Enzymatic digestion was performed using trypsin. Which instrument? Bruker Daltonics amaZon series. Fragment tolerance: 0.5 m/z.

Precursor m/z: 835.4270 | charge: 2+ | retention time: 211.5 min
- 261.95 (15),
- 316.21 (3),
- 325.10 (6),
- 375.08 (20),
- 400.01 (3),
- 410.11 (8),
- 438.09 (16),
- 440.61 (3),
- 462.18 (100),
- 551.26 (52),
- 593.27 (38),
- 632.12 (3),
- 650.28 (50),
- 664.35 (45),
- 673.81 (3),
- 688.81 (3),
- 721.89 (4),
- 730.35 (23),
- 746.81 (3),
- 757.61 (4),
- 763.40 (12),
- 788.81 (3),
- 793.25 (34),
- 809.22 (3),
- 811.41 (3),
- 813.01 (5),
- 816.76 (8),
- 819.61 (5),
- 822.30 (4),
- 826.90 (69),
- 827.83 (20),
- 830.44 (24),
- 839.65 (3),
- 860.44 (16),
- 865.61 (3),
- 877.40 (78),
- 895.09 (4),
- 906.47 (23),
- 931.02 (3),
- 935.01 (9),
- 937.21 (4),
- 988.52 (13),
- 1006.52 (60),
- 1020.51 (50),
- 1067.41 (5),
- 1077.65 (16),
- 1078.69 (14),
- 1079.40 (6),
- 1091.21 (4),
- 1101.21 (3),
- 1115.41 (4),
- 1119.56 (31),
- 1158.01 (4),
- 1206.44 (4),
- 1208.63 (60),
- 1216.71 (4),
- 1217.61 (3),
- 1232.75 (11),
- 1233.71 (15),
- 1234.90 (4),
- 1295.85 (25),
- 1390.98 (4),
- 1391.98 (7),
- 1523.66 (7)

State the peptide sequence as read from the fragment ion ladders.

The 2+ precursor ion, m/z 835.4270, has neutral mass 1668.839 Da.

Starting from water plus a proton (19.018), the y series reads from the C-terminus:
y2 261.95: +242.93 = maybe D + K/Q, or E + N, or G + W, or R + S; order not shown
y3 375.08: +113.13 = L/I
y4 462.18: +87.10 = S
y5 593.27: +131.09 = M
y6 650.28: +57.01 = G
y7 763.40: +113.12 = L/I
y8 877.40: +114.00 = N
y9 1006.52: +129.12 = E
y10 1119.56: +113.04 = L/I
y11 1232.75: +113.19 = L/I
Mass difference, last y ion to MH+: 437.10 = residues left unassigned

b fragments, read from the N-terminus, starting with one proton (1.007):
b? 325.10: +324.09 = residues left unassigned
b? 438.09: +112.99 = L/I
b? 551.26: +113.17 = L/I
b? 664.35: +113.09 = L/I
b? 1020.51: +356.16 = residues left unassigned
b? 1077.65: +57.14 = G
b? 1208.63: +130.98 = M
b? 1523.66: +315.03 = maybe E + W; order not shown
End of the b ladder to MH+ - H2O: 128.18 = K/Q

Across the two ladders, b 1523.66 to the complement of y 261.95: 114.76 = D

Result: [324.09 Da]LLLENLGMSLD(K/Q), incomplete where a mass is shown. L = Leu or Ile.

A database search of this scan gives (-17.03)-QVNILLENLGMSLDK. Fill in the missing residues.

324.09 = (-17.03)-QVN (calculated 324.143)
The peptide's calculated mass is 1668.876 Da.

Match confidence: almost certain, 99%
Fragment ions: 261.95 y2 | 325.10 b3 | 375.08 y3 | 410.11 a4 | 438.09 b4 | 462.18 y4 | 551.26 b5 | 593.27 y5 | 650.28 y6 | 664.35 b6 | 730.35 y13(2+) | 763.40 y7 | 860.44 y8-NH3 | 877.40 y8 | 988.52 y9-H2O | 1006.52 y9 | 1020.51 b9 | 1077.65 b10 | 1119.56 y10 | 1208.63 b11 | 1232.75 y11 | 1523.66 b14